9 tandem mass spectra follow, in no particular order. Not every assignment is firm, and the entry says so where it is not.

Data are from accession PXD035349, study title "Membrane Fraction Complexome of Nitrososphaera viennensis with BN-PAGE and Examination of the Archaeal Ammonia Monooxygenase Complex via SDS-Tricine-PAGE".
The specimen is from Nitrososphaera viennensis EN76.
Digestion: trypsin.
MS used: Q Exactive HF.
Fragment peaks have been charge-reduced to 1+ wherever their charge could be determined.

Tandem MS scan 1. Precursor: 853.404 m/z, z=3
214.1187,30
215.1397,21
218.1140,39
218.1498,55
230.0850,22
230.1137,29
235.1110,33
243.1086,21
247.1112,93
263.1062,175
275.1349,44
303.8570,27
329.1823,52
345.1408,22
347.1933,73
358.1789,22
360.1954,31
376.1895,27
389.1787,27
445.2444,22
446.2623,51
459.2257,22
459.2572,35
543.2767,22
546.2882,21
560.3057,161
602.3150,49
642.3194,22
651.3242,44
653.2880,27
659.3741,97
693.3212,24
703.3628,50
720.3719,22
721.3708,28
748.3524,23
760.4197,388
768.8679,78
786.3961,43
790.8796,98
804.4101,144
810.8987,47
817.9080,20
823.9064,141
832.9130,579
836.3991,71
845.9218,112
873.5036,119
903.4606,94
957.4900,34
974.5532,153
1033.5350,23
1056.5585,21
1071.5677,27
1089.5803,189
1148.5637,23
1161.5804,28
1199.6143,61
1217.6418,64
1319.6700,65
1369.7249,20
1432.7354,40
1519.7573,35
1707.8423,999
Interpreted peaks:
y2	218.1498
a2	235.1110
int. QGG	243.1086
b2	263.1062
y3-H2O	329.1823
int. TQD	345.1408
y3	347.1933
b3-H2O	358.1789
b3	376.1895
y4	446.2623
b4-H2O	459.2257
y5-NH3	543.2767
y5	560.3057
y6	659.3741
b6	693.3212
y13++	703.3628
y7	760.4197
y8	873.5036
y9	974.5532
y10-H2O	1071.5677
y10	1089.5803
y22++	1148.5637
y11-H2O	1199.6143
y11	1217.6418
y15	1519.7573
Peptide: VM[+31.9898]ITDTAM[+15.9949]QGGSTQDTITVNVEAK
Posterior probability: 90%
Neutral mass: 2557.190 Da

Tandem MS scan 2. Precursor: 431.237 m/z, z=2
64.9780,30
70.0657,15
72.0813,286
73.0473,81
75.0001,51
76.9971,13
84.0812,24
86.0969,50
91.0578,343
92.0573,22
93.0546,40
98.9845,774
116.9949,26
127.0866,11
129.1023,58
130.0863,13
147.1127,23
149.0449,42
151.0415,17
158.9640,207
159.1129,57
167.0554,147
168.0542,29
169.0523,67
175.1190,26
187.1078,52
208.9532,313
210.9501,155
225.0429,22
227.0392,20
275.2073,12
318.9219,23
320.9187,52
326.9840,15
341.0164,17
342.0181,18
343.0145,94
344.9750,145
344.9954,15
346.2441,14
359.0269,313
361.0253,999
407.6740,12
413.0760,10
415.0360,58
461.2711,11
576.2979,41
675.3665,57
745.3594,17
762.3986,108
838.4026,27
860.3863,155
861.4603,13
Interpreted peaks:
Imm-V	72.0813
Imm-K-NH3	84.0812
y1-H2O	129.1023
y1-NH3	130.0863
y1	147.1127
a2	159.1129
b2	187.1078
y2	275.2073
y3	346.2441
y4	461.2711
y5	576.2979
y6	675.3665
y7	762.3986
Peptide: VSVDDAKK
Posterior probability: 90%
Neutral mass: 860.459 Da

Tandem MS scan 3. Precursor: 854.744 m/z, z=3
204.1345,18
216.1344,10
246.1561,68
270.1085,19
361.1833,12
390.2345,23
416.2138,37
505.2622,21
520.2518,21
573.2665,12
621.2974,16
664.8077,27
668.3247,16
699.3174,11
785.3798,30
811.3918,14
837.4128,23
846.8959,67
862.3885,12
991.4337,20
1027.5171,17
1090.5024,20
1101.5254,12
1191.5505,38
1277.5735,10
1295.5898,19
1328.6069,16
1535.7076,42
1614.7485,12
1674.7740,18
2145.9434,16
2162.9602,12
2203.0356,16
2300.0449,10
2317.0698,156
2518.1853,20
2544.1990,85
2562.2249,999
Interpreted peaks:
y2	246.1561
y3	361.1833
y9-H2O++	505.2622
y5	573.2665
y9	1027.5171
b21++	1101.5254
b15	1535.7076
y20-NH3	2145.9434
y20	2162.9602
b22-NH3	2300.0449
b22	2317.0698
prec	2562.2249
Peptide: IASKPTVGGDRDNSDQIVNPDDAR plus a sodium ion in place of a proton (+21.982 Da), site not determined
Posterior probability: 40%
Neutral mass: 2561.210 Da

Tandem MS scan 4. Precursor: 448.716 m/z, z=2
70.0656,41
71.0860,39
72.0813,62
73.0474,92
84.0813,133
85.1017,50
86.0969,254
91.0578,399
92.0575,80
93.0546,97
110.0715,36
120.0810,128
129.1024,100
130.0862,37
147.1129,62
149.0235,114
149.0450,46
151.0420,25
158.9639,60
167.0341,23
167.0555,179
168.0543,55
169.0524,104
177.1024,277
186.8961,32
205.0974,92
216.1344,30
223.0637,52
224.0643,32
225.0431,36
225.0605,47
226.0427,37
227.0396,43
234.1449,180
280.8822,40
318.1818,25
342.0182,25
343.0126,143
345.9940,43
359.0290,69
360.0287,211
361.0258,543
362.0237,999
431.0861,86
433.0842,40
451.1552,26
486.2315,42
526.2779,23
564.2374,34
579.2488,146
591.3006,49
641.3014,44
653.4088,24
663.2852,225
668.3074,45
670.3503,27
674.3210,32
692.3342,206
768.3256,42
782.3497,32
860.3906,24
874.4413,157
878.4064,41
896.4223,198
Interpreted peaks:
Imm-K-NH3	84.0813
Imm-L/I	86.0969
Imm-H	110.0715
Imm-F	120.0810
y1-H2O	129.1024
y1-NH3	130.0862
y1	147.1129
a2	177.1024
b2	205.0974
y2-H2O	216.1344
y2	234.1449
b3	318.1818
b5	526.2779
y5	579.2488
b6	663.2852
y6-H2O	674.3210
y6	692.3342
prec	896.4223
Peptide: GFLAHDSK, carrying a sodium ion in place of a proton (+21.982 Da) at an undetermined site
Posterior probability: 90%
Neutral mass: 895.417 Da

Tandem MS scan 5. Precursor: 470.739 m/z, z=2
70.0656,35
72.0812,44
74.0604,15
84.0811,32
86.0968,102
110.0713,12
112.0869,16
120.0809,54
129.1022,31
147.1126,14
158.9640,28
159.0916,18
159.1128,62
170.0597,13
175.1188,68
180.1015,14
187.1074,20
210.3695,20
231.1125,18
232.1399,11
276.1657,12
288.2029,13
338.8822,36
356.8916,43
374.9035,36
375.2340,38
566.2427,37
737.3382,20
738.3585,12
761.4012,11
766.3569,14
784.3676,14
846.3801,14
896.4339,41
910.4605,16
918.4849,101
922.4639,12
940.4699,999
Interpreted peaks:
Imm-V	72.0812
Imm-T	74.0604
Imm-L/I	86.0968
Imm-R-NH3	112.0869
a2	159.1128
y1	175.1188
b2	187.1074
y2	276.1657
y3	375.2340
b5	566.2427
y6-NH3	737.3382
a7	738.3585
b7	766.3569
prec	940.4699
Peptide: SVLEDVTR with a sodium ion in place of a proton (+21.982 Da); the site is not settled
Posterior probability: 50%
Neutral mass: 939.463 Da

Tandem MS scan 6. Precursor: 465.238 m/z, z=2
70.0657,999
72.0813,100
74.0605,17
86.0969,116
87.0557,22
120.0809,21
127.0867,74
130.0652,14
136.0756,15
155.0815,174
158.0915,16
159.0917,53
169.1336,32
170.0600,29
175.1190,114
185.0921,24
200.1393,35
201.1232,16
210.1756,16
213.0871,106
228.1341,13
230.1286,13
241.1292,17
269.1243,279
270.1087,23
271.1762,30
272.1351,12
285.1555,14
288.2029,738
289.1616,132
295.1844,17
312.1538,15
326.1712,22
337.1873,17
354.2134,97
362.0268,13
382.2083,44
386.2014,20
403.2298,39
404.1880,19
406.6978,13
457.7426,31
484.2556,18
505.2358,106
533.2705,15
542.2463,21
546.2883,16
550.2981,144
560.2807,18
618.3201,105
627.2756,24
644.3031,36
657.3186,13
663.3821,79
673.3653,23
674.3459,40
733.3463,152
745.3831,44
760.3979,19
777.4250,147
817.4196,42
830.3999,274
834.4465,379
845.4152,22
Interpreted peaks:
Imm-P	70.0657
Imm-V	72.0813
Imm-T	74.0605
Imm-L/I	86.0969
Imm-N	87.0557
y1-NH3	158.0915
a2	169.1336
y1	175.1190
int. PD-CO	185.0921
int. PD	213.0871
y2-NH3	272.1351
y2	289.1616
b3	312.1538
int. PDI	326.1712
y3	404.1880
y7-H2O++	406.6978
y4	505.2358
int. PDITD	542.2463
y5	618.3201
y6	733.3463
y7	830.3999
Peptide: VPDITDNR
Posterior probability: 99%
Neutral mass: 928.461 Da

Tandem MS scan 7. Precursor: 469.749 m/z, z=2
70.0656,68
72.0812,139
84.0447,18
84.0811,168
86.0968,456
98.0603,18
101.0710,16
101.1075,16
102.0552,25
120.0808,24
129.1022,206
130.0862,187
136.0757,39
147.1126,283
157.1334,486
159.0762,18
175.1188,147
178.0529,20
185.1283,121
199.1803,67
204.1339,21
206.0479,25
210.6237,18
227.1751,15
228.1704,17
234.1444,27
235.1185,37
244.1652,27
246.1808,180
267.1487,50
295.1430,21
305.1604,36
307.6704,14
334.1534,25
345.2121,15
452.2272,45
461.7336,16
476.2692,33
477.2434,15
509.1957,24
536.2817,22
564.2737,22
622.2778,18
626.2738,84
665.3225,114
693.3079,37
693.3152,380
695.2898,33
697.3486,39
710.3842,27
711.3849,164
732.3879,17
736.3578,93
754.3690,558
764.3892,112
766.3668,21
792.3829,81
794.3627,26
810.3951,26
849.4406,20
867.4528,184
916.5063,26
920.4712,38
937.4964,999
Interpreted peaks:
Imm-V	72.0812
Imm-K-NH3	84.0811
Imm-L/I	86.0968
Imm-K	101.1075
y1-H2O	129.1022
y1-NH3	130.0862
y1	147.1126
a2	157.1334
b2	185.1283
y2-H2O	228.1704
y2	246.1808
a7	665.3225
b7	693.3152
y6	697.3486
y7-H2O	736.3578
y7	754.3690
a8	764.3892
b8	792.3829
y8-H2O	849.4406
y8	867.4528
Peptide: ALGSNVEVK and a sodium ion in place of a proton (+21.982 Da), position not fixed by the fragments
Posterior probability: 90%
Neutral mass: 937.483 Da

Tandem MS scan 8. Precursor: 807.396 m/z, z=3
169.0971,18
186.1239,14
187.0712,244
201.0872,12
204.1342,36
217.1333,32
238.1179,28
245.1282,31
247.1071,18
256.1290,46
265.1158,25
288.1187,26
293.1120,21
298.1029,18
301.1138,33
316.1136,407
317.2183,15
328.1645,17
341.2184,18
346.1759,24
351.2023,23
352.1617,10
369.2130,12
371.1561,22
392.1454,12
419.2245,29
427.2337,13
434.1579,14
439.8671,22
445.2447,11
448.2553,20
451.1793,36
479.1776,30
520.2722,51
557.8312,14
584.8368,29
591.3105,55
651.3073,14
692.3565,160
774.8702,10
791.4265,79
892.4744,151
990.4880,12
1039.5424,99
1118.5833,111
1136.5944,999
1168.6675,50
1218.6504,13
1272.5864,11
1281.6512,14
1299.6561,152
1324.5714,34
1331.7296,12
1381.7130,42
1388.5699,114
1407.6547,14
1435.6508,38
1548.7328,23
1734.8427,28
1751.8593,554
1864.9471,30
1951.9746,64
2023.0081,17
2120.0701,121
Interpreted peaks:
y2-H2O	186.1239
b2	187.0712
y2	204.1342
int. PAS-H2O	238.1179
int. PAS	256.1290
b3	301.1138
y3	317.2183
int. PASI	369.2130
int. PGTD	371.1561
b7-H2O	651.3073
y10	1218.6504
y11	1381.7130
y15-NH3	1734.8427
y15	1751.8593
y16	1864.9471
y17	1951.9746
y18	2023.0081
y19	2120.0701
Peptide: DANPASIPGTDYPIREENYIGK
Posterior probability: 90%
Neutral mass: 2419.166 Da

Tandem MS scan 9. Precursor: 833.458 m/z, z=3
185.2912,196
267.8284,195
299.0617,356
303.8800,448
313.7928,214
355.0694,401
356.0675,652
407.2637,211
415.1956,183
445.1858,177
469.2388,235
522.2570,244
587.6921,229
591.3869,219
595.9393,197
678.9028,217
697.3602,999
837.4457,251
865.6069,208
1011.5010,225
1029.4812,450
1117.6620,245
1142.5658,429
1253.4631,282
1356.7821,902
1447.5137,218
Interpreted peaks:
y3	407.2637
y5	591.3869
y13++	678.9028
b10	1029.4812
y10	1117.6620
b11	1142.5658
y13	1356.7821
Peptide: TKEN[+0.9840]GGNVEVIPAANADILALFLK
Posterior probability: 50%
Other contenders: TKENGGN[+0.9840]VEVIPAANADILALFLK, 10%
Neutral mass: 2497.352 Da